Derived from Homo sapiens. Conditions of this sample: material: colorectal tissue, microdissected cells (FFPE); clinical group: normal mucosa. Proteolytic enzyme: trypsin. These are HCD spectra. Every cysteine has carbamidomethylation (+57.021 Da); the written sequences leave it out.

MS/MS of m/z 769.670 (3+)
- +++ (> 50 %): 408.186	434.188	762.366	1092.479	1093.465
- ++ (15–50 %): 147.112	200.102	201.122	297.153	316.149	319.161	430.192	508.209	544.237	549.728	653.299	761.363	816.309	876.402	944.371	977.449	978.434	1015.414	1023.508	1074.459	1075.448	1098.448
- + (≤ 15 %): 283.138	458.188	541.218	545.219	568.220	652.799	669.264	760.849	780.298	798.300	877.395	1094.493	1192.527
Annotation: {"147.112": "y1 +K", "319.161": "y3 +GD", "434.188": "y4 +N[Deamidated]", "762.366": "y7 +SLQ", "876.402": "y8 +N", "977.449": "y9 +T", "1092.479": "y10 +D", "816.309": "b7", "944.371": "b8 +Q", "1015.414": "b9 +A", "544.237": "y5-H2O", "545.219": "y5-NH3", "430.192": "y8-NH3^2+", "1074.459": "y10-H2O", "1075.448": "y10-NH3", "408.186": "b4-H2O", "568.220": "b5-H2O", "669.264": "b6-H2O", "798.300": "b7-H2O", "1098.448": "b10-H2O", "200.102": "internal AQ", "201.122": "internal TV", "297.153": "internal PAQ", "316.149": "internal TVD"}
Potential peptides: {"EPAQCTEQATVDTNSLQN[Deamidated]GDK": 0.99}
Modified residues: deamidation on N18 | Elemental formula: C91H147N27O41S | Explained intensity: 65% | Protein match: Breast carcinoma-amplified sequence 1 (BCAS1, O75363) | Residues: 521-541 | Stretches of unproven order: E1-E7, T10-V11, S15-Q17, G19-D20